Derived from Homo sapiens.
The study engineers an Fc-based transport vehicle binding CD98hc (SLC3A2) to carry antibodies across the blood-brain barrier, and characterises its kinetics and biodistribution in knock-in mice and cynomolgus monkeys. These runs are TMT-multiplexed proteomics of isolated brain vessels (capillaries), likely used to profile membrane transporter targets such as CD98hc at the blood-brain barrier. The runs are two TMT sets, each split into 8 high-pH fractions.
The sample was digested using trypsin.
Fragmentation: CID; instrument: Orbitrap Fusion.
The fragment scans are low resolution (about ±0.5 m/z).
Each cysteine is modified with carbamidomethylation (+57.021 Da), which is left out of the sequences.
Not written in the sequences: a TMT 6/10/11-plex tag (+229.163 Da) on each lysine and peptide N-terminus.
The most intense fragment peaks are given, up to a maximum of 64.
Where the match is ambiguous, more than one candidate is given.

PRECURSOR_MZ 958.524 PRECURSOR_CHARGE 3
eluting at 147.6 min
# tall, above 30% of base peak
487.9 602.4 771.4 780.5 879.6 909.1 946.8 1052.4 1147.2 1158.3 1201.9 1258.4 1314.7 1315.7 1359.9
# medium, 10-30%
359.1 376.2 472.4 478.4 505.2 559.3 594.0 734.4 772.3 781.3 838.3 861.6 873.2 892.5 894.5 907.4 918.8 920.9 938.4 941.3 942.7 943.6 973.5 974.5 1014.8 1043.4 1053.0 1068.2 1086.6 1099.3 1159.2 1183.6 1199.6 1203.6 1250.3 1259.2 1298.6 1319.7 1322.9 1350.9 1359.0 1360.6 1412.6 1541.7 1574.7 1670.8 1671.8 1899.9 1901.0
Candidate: EISPDTTLLDLQN[Deamidated]NDISELRK 0.90 or EISPDTTLLDLQ[Deamidated]NNDISELRK 0.05
Chemical formula: C118[13C]8H211N29[15N]2O44
Monoisotopic mass: 2872.5435 Da
Backbone bonds with an ion: 12 of 20
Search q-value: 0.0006
Taxon: Homo sapiens
Order not shown by the fragments: P4-D5, L11-N13, N14-D15, S17-R20
Annotated peaks for the leading candidate:
- 359.1: b1
- 376.2: y1
- 472.4: b2
- 487.9: y6++
- 559.3: b3
- 602.4: y8++
- 771.4: b5
- 772.3: b5 isotope
- 780.5: y11++
- 838.3: y12++
- 861.6: y5
- 894.5: y13++
- 973.5: b7
- 974.5: y6
- 1052.4: y16++
- 1086.6: b8
- 1158.3: y18++
- 1199.6: b9
- 1201.9: y19++
- 1203.6: y8
- 1258.4: y20++
- 1314.7: b10
- 1315.7: b10 isotope
- 1670.8: b13
- 1899.9: b15